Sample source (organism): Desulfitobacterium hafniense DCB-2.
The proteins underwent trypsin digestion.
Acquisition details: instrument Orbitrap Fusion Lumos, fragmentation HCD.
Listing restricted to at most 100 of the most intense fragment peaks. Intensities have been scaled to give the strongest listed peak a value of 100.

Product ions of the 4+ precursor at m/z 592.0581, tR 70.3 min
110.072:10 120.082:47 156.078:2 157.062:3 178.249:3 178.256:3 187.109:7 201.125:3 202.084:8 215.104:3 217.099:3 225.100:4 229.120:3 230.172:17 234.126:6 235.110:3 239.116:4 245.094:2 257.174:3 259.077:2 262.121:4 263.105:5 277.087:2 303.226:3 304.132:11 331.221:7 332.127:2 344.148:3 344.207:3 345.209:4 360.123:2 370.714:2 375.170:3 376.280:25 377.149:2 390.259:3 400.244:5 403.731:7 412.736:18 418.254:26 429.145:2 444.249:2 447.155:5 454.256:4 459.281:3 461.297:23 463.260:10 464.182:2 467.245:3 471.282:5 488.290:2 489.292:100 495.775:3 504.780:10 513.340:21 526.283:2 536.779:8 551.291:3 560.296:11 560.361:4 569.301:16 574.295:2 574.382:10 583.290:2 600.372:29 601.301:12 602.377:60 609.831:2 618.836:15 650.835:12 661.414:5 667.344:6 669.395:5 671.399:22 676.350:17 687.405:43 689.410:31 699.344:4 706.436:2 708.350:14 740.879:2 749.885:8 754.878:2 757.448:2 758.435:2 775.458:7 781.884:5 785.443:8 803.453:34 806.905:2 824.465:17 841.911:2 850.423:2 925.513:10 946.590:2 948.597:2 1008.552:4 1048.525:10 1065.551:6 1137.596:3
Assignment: [TMT6plex]-TSALSNFDVEM[Oxidation]THSSHK[TMT6plex]
Conf.: very high
Precursor mass error: +10.4 ppm
Protein match: Methyl-accepting chemotaxis sensory transducer (Dhaf_2177, B8FSK0)
Specificity: one end was not made by the enzyme
Order taken from the database: none
Fragment matches: 110.072 is immonium H | 120.082 is immonium F | 187.109 is DV-CO internal | 201.125 is LS internal | 202.084 is SN internal | 215.104 is DV internal | 225.100 is HS internal | 229.120 is VE internal | 230.172 is intact tag | 234.126 is NF-CO internal | 235.110 is FD-CO internal | 239.116 is TH internal | 257.174 is y2 2+ | 259.077 is EM[Oxidation]-H2O internal | 262.121 is NF internal | 263.105 is FD internal | 277.087 is EM[Oxidation] internal | 303.226 is a1 | 331.221 is b1 | 344.148 is DVE internal | 344.207 is y4 2+ | 376.280 is y1 | 377.149 is NFD internal | 390.259 is a2 | 400.244 is b2-H2O | 403.731 is y5-H2O 2+ | 412.736 is y5 2+ | 418.254 is b2 | 454.256 is y6-H2O 2+ | 461.297 is a3 | 463.260 is y6 2+ | 464.182 is SNFD internal | 471.282 is b3-H2O | 489.292 is b3 | 504.780 is y7-CH4SO 2+ | 513.340 is y2 | 536.779 is y7 2+ | 569.301 is y8-CH4SO 2+ | 574.382 is a4 | 600.372 is y3 | 601.301 is y8 2+ | 602.377 is b4 | 618.836 is y9-CH4SO 2+ | 650.835 is y9 2+ | 661.414 is a5 | 669.395 is y4-H2O | 671.399 is b5-H2O | 676.350 is y10-CH4SO 2+ | 687.405 is y4 | 689.410 is b5 | 699.344 is y10-H2O 2+ | 708.350 is y10 2+ | 749.885 is y11-CH4SO 2+ | 775.458 is a6 | 781.884 is y11 2+ | 785.443 is b6-H2O | 803.453 is b6 | 824.465 is y5 | 925.513 is y6 | 1008.552 is y7-CH4SO | 1048.525 is b8-NH3 | 1065.551 is b8 | 1137.596 is y8-CH4SO